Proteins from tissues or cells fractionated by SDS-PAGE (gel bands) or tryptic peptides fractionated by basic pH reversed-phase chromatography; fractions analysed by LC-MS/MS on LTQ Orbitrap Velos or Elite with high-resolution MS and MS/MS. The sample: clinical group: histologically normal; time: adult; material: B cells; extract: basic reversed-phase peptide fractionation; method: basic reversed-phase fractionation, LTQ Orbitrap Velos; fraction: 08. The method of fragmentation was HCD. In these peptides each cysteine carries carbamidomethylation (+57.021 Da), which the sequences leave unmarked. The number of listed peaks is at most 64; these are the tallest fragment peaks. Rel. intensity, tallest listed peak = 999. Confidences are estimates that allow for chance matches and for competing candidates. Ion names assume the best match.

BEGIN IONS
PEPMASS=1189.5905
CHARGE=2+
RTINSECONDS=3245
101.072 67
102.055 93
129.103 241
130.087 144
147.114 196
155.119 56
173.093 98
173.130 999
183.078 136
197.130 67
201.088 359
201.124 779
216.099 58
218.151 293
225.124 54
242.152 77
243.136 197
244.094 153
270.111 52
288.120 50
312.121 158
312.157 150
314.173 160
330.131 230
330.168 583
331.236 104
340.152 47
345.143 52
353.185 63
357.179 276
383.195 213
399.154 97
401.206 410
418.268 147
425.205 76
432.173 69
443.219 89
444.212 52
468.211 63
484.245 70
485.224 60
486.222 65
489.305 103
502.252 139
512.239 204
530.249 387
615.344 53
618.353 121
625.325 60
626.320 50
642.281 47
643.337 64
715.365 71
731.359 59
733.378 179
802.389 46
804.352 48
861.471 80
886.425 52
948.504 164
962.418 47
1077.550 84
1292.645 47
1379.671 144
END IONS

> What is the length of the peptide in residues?
A total of 22 residues.

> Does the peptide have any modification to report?
No.

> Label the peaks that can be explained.
y1 +K = 147.11; y2 +A = 218.15; y3 +L = 331.24; y4 +S = 418.27; y5 +A = 489.31; y6 +E = 618.35; y7 +D = 733.38; y8 +K = 861.47; y9 +S = 948.50; y10 +E = 1077.55; y12 +SQ = 1292.65; y13 +S = 1379.67; b2 +SL = 201.12; b3 +E = 330.17; b4 +A = 401.21; b5 +E = 530.25; b6 +L = 643.34; b8 +QD = 886.43; y1-H2O = 129.10; y1-NH3 = 130.09; y7-H2O = 715.37; b3-H2O = 312.16; b4-H2O = 383.20; b5-H2O = 512.24; b6-H2O = 625.33; a2 = 173.13; a5 = 502.25; internal EA-CO = 173.09; internal EA-H2O = 183.08; internal EA = 201.09; internal SQ = 216.10; internal LE-H2O = 225.12; internal LQ = 242.15; internal LE = 243.14; internal QD = 244.09; internal EAS-H2O = 270.11; internal EAS = 288.12; internal EAE-H2O = 312.12; internal LEA = 314.17; internal EAE = 330.13; internal SQE = 345.14; internal LQD = 357.18; internal SSQE = 432.17; internal LEAE = 443.22; internal QDIS = 444.21; internal ELQD = 486.22; Imm-Q = 101.07; Imm-E = 102.06

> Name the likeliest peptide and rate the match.
1. SLEAELQDISSQESKDEASLAK, 0.99

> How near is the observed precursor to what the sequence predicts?
m/z (calc) = 1189.5821; error = +7.1 ppm.

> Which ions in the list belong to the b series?
b2, b3, b4, b5, b6 and b8.

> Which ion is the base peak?
That's a2 at m/z 173.130, in other words the first 2 residues (SL), charge 1+, minus CO.